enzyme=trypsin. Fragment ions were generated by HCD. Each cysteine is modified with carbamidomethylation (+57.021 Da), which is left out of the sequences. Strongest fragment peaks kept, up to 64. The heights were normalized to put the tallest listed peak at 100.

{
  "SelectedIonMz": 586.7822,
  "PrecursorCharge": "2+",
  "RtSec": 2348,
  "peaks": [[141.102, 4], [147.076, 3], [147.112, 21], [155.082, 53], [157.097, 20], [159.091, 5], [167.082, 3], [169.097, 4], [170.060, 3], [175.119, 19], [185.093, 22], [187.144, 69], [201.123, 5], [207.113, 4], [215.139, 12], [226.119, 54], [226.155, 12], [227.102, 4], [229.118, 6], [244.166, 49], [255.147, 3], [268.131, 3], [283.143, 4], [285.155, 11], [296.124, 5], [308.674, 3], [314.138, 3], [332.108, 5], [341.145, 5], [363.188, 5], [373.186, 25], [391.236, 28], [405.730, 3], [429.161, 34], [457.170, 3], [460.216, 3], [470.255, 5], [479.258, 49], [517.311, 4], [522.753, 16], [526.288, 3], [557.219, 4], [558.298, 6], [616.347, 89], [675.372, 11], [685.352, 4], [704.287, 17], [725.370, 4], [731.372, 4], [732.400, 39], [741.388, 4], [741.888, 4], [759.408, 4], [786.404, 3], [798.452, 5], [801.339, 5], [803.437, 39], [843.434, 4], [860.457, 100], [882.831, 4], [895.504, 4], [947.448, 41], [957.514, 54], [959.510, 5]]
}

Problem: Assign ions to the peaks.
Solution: 147.112: y1 | 226.119: b3 | 226.155: y2-H2O | 244.166: y2 | 308.674: y5^2 | 332.108: int(SED) | 341.145: int(DPQ) | 373.186: int(PQF) | 391.236: y3 | 429.161: int(PSED) | 522.753: y9^2 | 557.219: b6 | 616.347: y5 | 731.372: y6 | 947.448: y8

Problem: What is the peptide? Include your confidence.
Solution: {"GAPSEDPQFPK": 0.99}

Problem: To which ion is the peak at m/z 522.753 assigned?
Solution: m/z 522.753 is y9^2: the last 9 residues (PSEDPQFPK), charge 2+.